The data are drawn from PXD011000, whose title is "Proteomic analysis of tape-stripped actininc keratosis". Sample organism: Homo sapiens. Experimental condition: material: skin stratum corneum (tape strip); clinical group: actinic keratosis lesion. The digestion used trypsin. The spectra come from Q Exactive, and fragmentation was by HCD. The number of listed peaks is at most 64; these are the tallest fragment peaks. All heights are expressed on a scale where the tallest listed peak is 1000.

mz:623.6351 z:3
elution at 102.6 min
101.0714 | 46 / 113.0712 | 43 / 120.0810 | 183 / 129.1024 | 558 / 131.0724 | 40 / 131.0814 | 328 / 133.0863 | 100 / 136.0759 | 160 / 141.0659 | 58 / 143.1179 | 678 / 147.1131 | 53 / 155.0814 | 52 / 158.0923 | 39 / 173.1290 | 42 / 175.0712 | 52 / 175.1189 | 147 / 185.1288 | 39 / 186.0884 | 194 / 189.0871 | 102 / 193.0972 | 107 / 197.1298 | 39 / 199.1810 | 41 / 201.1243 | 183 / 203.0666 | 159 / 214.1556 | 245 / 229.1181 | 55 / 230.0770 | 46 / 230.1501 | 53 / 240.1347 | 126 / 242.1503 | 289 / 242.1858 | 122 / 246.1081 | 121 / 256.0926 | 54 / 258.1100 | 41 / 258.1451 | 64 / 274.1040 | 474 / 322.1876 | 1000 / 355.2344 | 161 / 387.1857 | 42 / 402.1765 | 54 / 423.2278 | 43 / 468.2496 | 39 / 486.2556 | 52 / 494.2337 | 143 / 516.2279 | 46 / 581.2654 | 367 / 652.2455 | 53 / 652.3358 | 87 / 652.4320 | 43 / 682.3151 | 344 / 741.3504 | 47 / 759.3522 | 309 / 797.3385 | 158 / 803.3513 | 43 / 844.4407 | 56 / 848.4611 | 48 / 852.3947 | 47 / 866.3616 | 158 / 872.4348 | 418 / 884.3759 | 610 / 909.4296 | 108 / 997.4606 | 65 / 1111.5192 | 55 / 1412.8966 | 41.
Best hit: [Carbamidomethyl]-TDLEKDIISDTSGDFR - medium, 75%
Identified fragments:
322.1876 → y2
884.3759 → y8
274.1040 → b2
872.4348 → b7
581.2654 → y5
682.3151 → y6
131.0814 → a1
759.3522 → b6
120.0810 → imm(F)
201.1243 → internal-IS
203.0666 → internal-SD
797.3385 → y7
866.3616 → y8-H2O
175.1189 → y1
494.2337 → y4
240.1347 → internal-EK-H2O
246.1081 → a2
189.0871 → internal-TS
997.4606 → y9
258.1451 → internal-EK
844.4407 → a7
229.1181 → internal-DL
256.0926 → b2-H2O
230.1501 → internal-EK-CO
486.2556 → internal-DLEK
175.0712 → internal-SD-CO
741.3504 → b6-H2O
516.2279 → b4
173.1290 → internal-IS-CO
387.1857 → b3
158.0923 → y1-NH3